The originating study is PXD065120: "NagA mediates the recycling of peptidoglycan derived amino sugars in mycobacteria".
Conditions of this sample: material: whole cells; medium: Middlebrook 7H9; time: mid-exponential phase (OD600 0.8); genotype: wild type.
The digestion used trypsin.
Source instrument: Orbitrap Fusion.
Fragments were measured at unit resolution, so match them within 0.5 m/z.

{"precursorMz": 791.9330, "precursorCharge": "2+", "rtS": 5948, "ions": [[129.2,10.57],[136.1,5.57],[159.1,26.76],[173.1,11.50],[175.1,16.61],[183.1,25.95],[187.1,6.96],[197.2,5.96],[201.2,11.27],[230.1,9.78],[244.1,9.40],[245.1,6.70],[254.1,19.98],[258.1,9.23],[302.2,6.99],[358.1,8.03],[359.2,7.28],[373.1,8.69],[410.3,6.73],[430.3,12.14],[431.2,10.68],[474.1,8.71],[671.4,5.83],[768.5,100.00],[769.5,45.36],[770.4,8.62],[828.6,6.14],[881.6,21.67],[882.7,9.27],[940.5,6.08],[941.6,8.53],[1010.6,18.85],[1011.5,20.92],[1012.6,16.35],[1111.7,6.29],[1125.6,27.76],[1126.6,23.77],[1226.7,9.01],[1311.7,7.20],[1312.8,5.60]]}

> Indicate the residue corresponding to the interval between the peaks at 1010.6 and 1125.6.
A gap of 115.0 fits aspartate (D), residue mass 115.0.

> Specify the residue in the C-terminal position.
R, arginine.

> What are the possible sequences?
VTAWDELPAAVALAR
Confidence in the match: 99%

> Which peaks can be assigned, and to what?
768.5 y(8), 769.5 y(8) M+1, 1125.6 y(11), 159.1 W immonium, 183.1 b(2)-H2O, 1126.6 y(11) M+1, 881.6 y(9), 254.1 b(3)-H2O, 1010.6 y(10), 175.1 y(1), 430.3 y(4), 173.1 a(2), 201.2 b(2), 244.1 a(3), 882.7 y(9) M+1, 1311.7 y(12), 671.4 y(7), 1312.8 y(12) M+1

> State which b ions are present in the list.
b2.

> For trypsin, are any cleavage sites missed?
The peptide contains none.

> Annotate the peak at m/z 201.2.
m/z 201.2: b(2), the first 2 residues (VT), charge 1+.

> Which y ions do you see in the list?
y1, y4, y7, y8, y9, y10, y11 and y12.